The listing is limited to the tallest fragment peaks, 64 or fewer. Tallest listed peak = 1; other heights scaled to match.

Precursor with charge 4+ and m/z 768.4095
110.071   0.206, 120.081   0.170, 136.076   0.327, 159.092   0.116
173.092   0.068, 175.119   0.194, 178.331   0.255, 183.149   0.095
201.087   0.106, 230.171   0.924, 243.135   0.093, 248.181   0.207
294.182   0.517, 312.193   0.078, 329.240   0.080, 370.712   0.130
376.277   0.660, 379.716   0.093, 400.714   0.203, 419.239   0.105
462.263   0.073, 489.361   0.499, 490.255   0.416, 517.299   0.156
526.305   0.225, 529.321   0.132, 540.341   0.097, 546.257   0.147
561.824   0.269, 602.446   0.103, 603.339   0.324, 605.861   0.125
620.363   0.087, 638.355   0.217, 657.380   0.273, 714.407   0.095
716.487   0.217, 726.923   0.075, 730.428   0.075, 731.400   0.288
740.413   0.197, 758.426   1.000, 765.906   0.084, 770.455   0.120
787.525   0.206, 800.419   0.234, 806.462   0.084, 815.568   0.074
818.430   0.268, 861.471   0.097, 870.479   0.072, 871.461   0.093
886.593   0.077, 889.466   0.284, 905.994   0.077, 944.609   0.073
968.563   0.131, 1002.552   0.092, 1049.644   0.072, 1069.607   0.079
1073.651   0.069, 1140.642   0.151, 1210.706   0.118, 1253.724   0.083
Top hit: [TMT6plex]-MELQSALEEAEASLEHEEGK[TMT6plex]ILR - high
Modifications: a TMT 6/10/11-plex tag on the N-terminus and a TMT 6/10/11-plex tag on K20; Molecular formula: C126[13C]8H222N32[15N]2O45S; Calculated monoisotopic mass: 3069.6058 Da; Error: +1.0 ppm; Share of listed intensity explained: 34%; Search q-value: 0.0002; Species: Homo sapiens; Measured neutral mass: 3069.609 Da
Peaks accounted for: 110.071: imm H | 175.119: y1 | 230.171: intact tag | 462.263: a2 | 490.255: b2 | 603.339: b3 | 605.861: y8²⁺ | 726.923: y10²⁺ | 731.400: b4 | 800.419: b5-H2O | 815.568: y5 | 818.430: b5 | 861.471: y13-H2O²⁺ | 870.479: y13²⁺ | 871.461: b6-H2O | 889.466: b6 | 905.994: y14²⁺ | 944.609: y6 | 1002.552: b7 | 1073.651: y7 | 1210.706: y8

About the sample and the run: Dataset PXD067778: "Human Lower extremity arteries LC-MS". Derived from Homo sapiens. Conditions of this sample: material: lower extremity artery. Digested with trypsin. Run on TripleTOF 5600, fragmented with HCD.